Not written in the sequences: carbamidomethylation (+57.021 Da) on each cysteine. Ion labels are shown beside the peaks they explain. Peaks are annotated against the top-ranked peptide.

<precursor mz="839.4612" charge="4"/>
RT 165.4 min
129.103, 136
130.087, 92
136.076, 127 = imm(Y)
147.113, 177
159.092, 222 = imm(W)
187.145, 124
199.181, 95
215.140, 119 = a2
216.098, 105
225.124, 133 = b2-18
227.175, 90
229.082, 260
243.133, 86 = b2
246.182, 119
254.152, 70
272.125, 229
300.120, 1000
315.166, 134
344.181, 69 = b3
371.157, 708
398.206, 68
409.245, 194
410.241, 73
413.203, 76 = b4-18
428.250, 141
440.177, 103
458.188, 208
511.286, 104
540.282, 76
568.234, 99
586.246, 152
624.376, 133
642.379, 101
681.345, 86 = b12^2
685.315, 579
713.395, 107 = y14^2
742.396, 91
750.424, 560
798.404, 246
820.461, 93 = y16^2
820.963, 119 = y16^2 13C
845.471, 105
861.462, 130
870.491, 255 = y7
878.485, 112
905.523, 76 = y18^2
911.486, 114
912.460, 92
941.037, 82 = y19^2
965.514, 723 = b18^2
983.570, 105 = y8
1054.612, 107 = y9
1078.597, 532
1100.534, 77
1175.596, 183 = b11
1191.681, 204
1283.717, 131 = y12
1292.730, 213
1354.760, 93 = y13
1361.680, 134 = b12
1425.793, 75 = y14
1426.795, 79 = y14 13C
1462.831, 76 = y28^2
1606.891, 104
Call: (ac)-SLTSSSSVRVEWIAAVTIAAGTAAIGYLAYKR, fairly high, 90%
Formula: C151H244N40O46; Error: +5.2 ppm; Share of listed intensity explained: 30%; Bond coverage: 14 of 31; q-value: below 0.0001; Organism: Homo sapiens; Precursor neutral mass: 3353.816 Da; Residues the ladder does not order: S1-L2, S5-E11, A15-V16, T17-I18, G21-A23, G26-R32

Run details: The sample analysed here came from Homo sapiens. Recorded for this sample: material: brain tissue; clinical group: idiopathic Parkinson's disease. Protein digestion was performed with trypsin. Spectra were recorded on Q Exactive HF using HCD fragmentation.